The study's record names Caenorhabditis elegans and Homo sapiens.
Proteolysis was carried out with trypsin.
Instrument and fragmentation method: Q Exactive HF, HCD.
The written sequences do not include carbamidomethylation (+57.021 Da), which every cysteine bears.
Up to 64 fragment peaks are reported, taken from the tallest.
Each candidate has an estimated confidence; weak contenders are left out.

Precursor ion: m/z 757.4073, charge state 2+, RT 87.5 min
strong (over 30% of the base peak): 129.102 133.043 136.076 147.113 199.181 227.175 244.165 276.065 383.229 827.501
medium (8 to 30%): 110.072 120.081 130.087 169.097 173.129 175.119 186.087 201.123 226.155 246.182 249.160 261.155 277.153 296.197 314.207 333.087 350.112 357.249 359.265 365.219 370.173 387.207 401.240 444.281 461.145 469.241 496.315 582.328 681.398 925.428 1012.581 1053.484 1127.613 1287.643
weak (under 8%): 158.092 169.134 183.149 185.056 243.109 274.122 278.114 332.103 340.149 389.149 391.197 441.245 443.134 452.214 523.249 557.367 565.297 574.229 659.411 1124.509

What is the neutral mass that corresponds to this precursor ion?
1512.800 Da = 2 × (m/z − 1.00728).

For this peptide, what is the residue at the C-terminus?
It is lysine (K).

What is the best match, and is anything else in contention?
LICN[+0.9840]GQPASNVLVK
Match probability: 99%

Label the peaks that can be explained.
129.102 -> y1-H2O, 130.087 -> y1-NH3, 133.043 -> imm. C(cam), 147.113 -> y1, 199.181 -> a2, 227.175 -> b2, 246.182 -> y2, 333.087 -> internal-CN[+0.9840]G, 359.265 -> y3, 370.173 -> internal-PASN, 387.207 -> b3, 389.149 -> internal-ICN[+0.9840], 461.145 -> internal-CN[+0.9840]GQ, 469.241 -> internal-PASNV, 582.328 -> internal-PASNVL, 659.411 -> y6, 827.501 -> y8, 1012.581 -> y10, 1127.613 -> y11, 1287.643 -> y12

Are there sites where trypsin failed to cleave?
No, none.

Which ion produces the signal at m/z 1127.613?
The peak at m/z 1127.613 is the ion y11, which here means the last 11 residues (NGQPASNVLVK), charge 1+.

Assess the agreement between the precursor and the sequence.
The calculated m/z equals 757.4058; accordingly, the error equals +2.0 ppm.